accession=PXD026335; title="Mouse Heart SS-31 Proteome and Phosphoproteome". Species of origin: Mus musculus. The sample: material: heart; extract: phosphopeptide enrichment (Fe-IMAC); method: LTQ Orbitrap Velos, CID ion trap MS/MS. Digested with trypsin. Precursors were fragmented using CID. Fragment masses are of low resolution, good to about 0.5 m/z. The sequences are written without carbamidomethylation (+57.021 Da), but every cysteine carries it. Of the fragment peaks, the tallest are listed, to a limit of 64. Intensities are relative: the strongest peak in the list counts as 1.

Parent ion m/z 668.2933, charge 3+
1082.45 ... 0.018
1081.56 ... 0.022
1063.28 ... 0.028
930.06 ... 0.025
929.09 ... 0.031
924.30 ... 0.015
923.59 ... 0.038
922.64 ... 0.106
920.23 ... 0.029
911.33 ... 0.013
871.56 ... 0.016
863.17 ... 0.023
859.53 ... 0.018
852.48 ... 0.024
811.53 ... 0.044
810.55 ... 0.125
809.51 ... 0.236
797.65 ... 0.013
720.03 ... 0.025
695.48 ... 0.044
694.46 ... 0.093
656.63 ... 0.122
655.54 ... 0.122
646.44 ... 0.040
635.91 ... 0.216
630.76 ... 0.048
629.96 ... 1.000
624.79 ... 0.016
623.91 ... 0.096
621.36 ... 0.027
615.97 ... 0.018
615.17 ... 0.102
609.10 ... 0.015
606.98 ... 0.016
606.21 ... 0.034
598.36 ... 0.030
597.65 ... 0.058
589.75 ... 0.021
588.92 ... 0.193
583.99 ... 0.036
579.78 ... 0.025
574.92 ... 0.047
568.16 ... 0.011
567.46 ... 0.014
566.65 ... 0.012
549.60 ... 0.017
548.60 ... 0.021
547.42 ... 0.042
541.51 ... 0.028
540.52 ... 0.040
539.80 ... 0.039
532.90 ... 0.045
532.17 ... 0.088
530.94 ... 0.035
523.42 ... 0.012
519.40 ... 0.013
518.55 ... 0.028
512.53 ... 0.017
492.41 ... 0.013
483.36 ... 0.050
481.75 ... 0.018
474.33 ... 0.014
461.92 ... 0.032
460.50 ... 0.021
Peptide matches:
  T[Phospho]SDSHEDAGTLDFSSLLK	uncertain, 60%
  TS[Phospho]DSHEDAGTLDFSSLLK	outside chance, 30%
  TSDS[Phospho]HEDAGTLDFSSLLK	outside chance, 10%
Localization is not certain.
Species: Mus musculus | Neutral mass: 2001.858 Da
Peak assignments (best match): 460.50 y4 | 547.42 y5 | 588.92 b11-H2O^2 | 635.91 prec-H3PO4^3 | 655.54 b12^2 | 694.46 y6 | 695.48 y6 isotope | 809.51 y7 | 922.64 y8 | 923.59 y8 isotope | 929.09 b17^2 | 1081.56 b10 | 1082.45 b10 isotope